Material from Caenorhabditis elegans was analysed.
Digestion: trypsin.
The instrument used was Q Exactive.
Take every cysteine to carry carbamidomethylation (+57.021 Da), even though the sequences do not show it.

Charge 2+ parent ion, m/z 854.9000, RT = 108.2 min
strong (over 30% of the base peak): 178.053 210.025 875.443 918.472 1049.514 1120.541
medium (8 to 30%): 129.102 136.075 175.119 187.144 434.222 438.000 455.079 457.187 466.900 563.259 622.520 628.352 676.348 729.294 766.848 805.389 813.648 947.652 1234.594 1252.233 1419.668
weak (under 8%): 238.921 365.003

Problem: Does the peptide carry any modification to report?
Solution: None.

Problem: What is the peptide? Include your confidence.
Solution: TGMGGANAMLEIEDATK
Estimated probability: 0.99

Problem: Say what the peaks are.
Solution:
434.222: y4
563.259: y5
676.348: y6
805.389: y7
918.472: y8
1049.514: y9
1120.541: y10
1234.594: y11
1419.668: y14
129.102: y1-18
766.848: y15-18^2
457.187: b6-18